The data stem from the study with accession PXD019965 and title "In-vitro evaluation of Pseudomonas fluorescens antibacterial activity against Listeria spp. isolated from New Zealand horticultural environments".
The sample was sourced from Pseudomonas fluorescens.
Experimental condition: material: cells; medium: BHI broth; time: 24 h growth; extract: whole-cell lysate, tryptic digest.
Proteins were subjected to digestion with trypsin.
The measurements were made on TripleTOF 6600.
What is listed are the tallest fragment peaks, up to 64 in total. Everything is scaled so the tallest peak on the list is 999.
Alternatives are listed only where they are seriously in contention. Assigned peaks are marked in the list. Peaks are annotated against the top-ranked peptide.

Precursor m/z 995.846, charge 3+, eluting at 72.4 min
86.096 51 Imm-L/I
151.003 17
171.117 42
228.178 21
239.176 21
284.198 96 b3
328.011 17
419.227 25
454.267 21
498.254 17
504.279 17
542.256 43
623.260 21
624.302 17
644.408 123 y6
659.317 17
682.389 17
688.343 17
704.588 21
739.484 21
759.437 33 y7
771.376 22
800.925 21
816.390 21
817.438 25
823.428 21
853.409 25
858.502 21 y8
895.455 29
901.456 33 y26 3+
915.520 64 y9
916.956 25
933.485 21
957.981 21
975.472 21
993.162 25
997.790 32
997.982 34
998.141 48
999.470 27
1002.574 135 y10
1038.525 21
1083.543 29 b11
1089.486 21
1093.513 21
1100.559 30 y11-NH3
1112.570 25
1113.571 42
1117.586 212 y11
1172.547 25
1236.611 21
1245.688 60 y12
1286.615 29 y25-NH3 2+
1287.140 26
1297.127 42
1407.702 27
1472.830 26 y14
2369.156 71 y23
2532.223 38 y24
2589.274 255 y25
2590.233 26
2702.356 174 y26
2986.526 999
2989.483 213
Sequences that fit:
* VAIIGYGSQGHAQAC(+57.02)NLKDSGVDVTVGLR 0.90
Elemental formula: C127H209N39O42S | Calculated monoisotopic mass: 2984.5138 Da | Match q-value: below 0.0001 | Protein: Ketol-acid reductoisomerase (NADP(+)) (ilvC, Q3K6T1) | Taxon: Pseudomonas fluorescens